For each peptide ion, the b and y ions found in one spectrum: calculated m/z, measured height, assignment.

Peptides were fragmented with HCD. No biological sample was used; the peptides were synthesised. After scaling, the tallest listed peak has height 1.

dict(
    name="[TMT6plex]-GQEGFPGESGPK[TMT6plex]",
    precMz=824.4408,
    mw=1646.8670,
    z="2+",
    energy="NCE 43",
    m_z=[1233.631, 1175.553, 1118.532, 1104.589, 1047.567, 1031.500, 902.457, 900.499, 845.435, 803.446, 748.383, 617.382, 601.314, 544.293, 530.350, 473.328, 450.753, 415.250, 376.276, 287.192],
    abundance=[0.020, 0.030, 0.040, 0.040, 0.020, 0.100, 0.070, 0.510, 0.030, 0.110, 0.490, 0.410, 1.000, 0.760, 0.440, 0.730, 0.010, 0.740, 0.360, 0.790],
    label=["y10", "b10", "b9", "y9", "y8", "b8", "b7", "y7", "b6", "y6", "b5", "y4", "b4", "b3", "y3", "y2", "y7++", "b2", "y1", "b1"]
)

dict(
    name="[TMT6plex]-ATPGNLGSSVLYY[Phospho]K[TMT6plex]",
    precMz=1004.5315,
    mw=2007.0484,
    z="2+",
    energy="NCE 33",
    m_z=[1707.856, 1606.808, 1509.755, 1452.734, 1389.758, 1338.691, 1225.607, 1168.585, 1113.610, 1081.553, 1014.542, 994.521, 927.510, 895.453, 854.431, 840.478, 803.908, 782.369, 670.372, 619.305, 556.329, 402.255, 376.276, 301.207],
    abundance=[0.040, 0.330, 0.070, 0.040, 0.080, 0.090, 0.220, 0.090, 0.140, 0.100, 0.100, 0.090, 0.120, 0.290, 0.090, 0.090, 0.150, 0.280, 0.210, 0.270, 0.060, 1.000, 0.360, 0.420],
    label=["y13", "y12", "y11", "y10", "b12", "y9", "y8", "y7", "b10", "y6", "b9", "y5", "b8", "y4", "y13++", "b7", "y12++", "y3", "b5", "y2", "b4", "b2", "y1", "b1"]
)

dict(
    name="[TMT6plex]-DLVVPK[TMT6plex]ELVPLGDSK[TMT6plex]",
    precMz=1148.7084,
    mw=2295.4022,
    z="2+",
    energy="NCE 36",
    m_z=[1740.067, 1640.999, 1451.924, 1352.855, 1239.771, 1057.646, 976.613, 944.561, 870.537, 845.493, 821.003, 656.418, 635.356, 557.350, 463.308, 458.281, 345.197],
    abundance=[0.110, 0.500, 0.260, 0.210, 0.170, 0.120, 0.160, 0.140, 0.270, 1.000, 0.640, 0.650, 0.120, 0.880, 0.350, 0.300, 0.190],
    label=["y12", "y11", "b9", "b8", "b7", "y8", "y14++", "y7", "y12++", "y6", "y11++", "b4", "y4", "b3", "y2", "b2", "b1"]
)

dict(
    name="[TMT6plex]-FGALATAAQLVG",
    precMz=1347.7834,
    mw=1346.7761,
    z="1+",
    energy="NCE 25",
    m_z=[1272.751, 1173.683, 1060.599, 932.540, 861.503, 843.493, 790.466, 689.418, 618.381, 505.297, 434.260, 377.239],
    abundance=[1.000, 0.870, 0.690, 0.540, 0.420, 0.090, 0.310, 0.330, 0.220, 0.070, 0.020, 0.050],
    label=["b11", "b10", "b9", "b8", "b7", "y9", "b6", "b5", "b4", "b3", "b2", "b1"]
)

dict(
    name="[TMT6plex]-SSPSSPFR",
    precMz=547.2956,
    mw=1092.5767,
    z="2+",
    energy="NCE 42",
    m_z=[777.389, 772.404, 690.357, 675.351, 593.304, 588.319, 506.272, 419.240, 404.234, 345.682, 322.187, 317.202, 175.119],
    abundance=[0.130, 0.020, 0.240, 0.740, 0.040, 0.340, 0.080, 0.180, 0.560, 0.020, 0.040, 0.370, 1.000],
    label=["y7", "b6", "y6", "b5", "y5", "b4", "y4", "y3", "b2", "y6++", "y2", "b1", "y1"]
)

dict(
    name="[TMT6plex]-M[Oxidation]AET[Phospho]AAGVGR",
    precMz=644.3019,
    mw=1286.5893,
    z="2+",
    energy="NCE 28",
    m_z=[1056.463, 957.395, 911.398, 900.374, 829.336, 758.299, 577.285, 530.305, 459.267, 448.243, 388.230, 377.206, 331.209, 232.140, 175.119],
    abundance=[0.080, 0.050, 0.080, 0.110, 0.030, 0.070, 0.190, 1.000, 0.220, 0.040, 0.380, 0.170, 0.080, 0.230, 0.160],
    label=["b8", "b7", "y9", "b6", "b5", "b4", "b3", "y6", "y5", "b2", "y4", "b1", "y3", "y2", "y1"]
)

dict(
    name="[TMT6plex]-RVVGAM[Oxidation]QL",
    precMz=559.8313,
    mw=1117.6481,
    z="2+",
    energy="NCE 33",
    m_z=[987.561, 859.502, 712.467, 641.430, 634.323, 584.408, 535.254, 494.284, 430.255, 407.196, 386.271, 356.737, 321.218, 260.160],
    abundance=[0.040, 0.232, 0.172, 0.061, 0.030, 0.162, 0.030, 1.000, 0.495, 0.081, 0.121, 0.131, 0.040, 0.252],
    label=["b7", "b6", "b5", "b4", "y6", "b3", "y5", "b7++", "b6++", "y3", "b1", "b5++", "b4++", "y2"]
)

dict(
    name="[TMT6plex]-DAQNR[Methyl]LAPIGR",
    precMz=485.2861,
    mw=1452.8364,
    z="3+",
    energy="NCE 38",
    m_z=[658.336, 640.370, 626.398, 611.859, 555.331, 544.293, 519.812, 513.314, 506.790, 471.272, 442.277, 416.234, 414.730, 345.197, 232.140, 221.642, 175.119],
    abundance=[0.230, 0.440, 0.450, 0.340, 1.000, 0.360, 0.060, 0.680, 0.950, 0.170, 0.690, 0.270, 0.280, 0.300, 0.090, 0.150, 0.540],
    label=["b4", "b10++", "y6", "b9++", "y10++", "b3", "y9++", "y5", "b7++", "b6++", "y4", "b2", "b5++", "b1", "y2", "y4++", "y1"]
)